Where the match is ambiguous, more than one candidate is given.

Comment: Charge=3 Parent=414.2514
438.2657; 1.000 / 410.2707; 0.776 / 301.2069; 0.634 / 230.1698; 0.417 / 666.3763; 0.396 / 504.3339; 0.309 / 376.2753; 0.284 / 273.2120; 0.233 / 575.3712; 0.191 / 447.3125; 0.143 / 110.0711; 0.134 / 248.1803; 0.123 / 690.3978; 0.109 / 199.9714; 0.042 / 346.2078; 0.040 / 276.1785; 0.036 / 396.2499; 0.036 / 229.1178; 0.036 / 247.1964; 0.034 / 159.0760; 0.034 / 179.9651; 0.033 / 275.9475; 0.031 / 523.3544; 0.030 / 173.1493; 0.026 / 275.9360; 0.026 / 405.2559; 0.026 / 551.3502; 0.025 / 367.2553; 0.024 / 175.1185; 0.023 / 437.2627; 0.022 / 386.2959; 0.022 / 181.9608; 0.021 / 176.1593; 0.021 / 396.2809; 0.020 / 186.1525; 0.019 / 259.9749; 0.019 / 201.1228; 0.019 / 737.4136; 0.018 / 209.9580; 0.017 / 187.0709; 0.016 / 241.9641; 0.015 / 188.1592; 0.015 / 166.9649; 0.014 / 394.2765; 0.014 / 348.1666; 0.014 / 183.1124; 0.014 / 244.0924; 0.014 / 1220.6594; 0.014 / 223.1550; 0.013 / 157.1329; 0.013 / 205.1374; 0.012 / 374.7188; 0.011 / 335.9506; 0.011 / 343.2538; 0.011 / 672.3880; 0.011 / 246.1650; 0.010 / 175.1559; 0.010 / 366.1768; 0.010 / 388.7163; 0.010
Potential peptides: {"(+229.16)-AHLDAGAK(+229.16)": "confident"}
Modifications: a TMT 6/10/11-plex tag on the N-terminus and a TMT 6/10/11-plex tag on K8; Formula: C49[13C]8H95N13[15N]2O15; Backbone bonds with an ion: 7 of 7; Observed mass: 1239.732 Da
Matched peaks:
ion	m/z
b2+	438.2657
a2+	410.2707
b1+	301.2069
cleaved tag	230.1698
b4+	666.3763
y3+	504.3339
y1+	376.2753
a1+	273.2120
y4+	575.3712
y2+	447.3125
Imm-H	110.0711
y5+	690.3978
b3++	276.1785
internal LD	229.1178
internal DA-CO	159.0760
a3+	523.3544
b3+	551.3502
internal LD-CO	201.1228
b5+	737.4136
internal DA	187.0709
internal DAG	244.0924
y5-H2O+	672.3880
internal HLD	366.1768
b6-H2O++	388.7163

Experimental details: Protein cleavage by trypsin. Spectra from Orbitrap Fusion Lumos.